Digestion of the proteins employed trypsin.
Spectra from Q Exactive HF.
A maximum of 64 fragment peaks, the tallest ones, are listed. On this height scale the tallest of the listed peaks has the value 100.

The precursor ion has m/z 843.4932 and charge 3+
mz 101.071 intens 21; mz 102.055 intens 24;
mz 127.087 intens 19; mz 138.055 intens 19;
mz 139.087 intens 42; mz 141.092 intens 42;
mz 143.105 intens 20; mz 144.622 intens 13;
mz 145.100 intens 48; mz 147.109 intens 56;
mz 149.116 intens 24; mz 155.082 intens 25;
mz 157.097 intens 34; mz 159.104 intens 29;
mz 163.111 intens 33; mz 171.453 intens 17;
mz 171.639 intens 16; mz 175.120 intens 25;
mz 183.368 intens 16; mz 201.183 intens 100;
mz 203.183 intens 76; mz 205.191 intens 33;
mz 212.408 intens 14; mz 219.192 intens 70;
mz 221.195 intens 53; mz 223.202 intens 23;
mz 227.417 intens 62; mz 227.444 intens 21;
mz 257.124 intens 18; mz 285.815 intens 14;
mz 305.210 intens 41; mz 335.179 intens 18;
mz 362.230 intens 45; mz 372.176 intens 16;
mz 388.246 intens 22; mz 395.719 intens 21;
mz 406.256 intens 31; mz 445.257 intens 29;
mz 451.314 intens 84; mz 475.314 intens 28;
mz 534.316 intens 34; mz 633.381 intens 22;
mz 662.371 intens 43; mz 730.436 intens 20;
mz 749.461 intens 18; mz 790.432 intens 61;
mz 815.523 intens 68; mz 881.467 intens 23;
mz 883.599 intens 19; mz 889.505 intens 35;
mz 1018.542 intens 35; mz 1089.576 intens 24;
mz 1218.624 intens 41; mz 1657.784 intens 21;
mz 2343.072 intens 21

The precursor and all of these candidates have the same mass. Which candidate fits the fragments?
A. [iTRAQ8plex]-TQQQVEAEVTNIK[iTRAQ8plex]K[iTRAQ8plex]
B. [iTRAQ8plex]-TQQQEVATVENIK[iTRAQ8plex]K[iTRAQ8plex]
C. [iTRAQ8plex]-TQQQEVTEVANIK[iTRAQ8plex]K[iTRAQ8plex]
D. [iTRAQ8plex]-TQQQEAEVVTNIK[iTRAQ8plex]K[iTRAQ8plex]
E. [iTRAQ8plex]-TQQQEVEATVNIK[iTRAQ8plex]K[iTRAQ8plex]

Option A: [iTRAQ8plex]-TQQQVEAEVTNIK[iTRAQ8plex]K[iTRAQ8plex]. In terms of matched b and y ions, the counts are 9 for A, 7 for B, 6 for C, 6 for D and 7 for E.

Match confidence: 99%
Fragment annotation:
101.071  Q immonium
102.055  E immonium
305.210  tag ion
406.256  b1
451.314  y1
534.316  b2
662.371  b3
790.432  b4
883.599  y2
889.505  b5
1018.542  b6
1089.576  b7
1218.624  b8